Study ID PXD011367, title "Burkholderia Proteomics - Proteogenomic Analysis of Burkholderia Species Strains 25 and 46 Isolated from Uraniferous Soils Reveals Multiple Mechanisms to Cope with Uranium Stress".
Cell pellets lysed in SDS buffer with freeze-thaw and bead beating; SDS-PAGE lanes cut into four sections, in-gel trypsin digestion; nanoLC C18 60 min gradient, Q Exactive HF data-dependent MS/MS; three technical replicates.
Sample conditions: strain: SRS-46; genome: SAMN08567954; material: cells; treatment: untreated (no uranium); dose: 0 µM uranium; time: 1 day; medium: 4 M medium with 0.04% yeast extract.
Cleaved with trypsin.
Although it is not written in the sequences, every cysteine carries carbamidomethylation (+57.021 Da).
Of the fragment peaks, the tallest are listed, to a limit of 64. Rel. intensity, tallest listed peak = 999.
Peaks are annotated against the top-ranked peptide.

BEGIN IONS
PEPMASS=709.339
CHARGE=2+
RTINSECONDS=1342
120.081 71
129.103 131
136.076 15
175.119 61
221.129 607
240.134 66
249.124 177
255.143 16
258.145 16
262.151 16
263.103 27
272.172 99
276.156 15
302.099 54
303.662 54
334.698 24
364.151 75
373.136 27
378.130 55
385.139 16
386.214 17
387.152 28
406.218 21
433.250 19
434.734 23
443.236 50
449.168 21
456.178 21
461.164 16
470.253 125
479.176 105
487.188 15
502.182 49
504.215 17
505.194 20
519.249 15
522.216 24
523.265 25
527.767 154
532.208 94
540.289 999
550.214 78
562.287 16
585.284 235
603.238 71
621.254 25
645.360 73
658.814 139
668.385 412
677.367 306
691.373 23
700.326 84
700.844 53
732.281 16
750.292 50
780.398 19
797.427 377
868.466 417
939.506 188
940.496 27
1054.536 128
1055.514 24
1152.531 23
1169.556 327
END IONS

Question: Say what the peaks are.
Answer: 175.119 = y1; 272.172 = y2; 386.214 = y3; 443.236 = y4; 540.289 = y5; 668.385 = y6; 334.698 = y6²⁺; 797.427 = y7; 868.466 = y8; 434.734 = y8²⁺; 939.506 = y9; 470.253 = y9²⁺; 1054.536 = y10; 527.767 = y10²⁺; 1169.556 = y11; 585.284 = y11²⁺; 658.814 = y12²⁺; 249.124 = b2; 364.151 = b3; 479.176 = b4; 550.214 = b5; 621.254 = b6; 750.292 = b7; 255.143 = y2-NH3; 523.265 = y5-NH3; 780.398 = y7-NH3; 519.249 = y10-NH3²⁺; 1152.531 = y11-NH3; 461.164 = b4-H2O; 532.208 = b5-H2O; 603.238 = b6-H2O; 732.281 = b7-H2O; 221.129 = a2; 700.326 = parent-H2O²⁺; 240.134 = int EK-H2O; 258.145 = int EK; 263.103 = int FD; 302.099 = int DDA; 373.136 = int DDAA; 378.130 = int FDD; 387.152 = int DAAE; 449.168 = int FDDA; 120.081 = imm. F

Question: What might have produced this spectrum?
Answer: TFDDAAEKPGNPR (secure)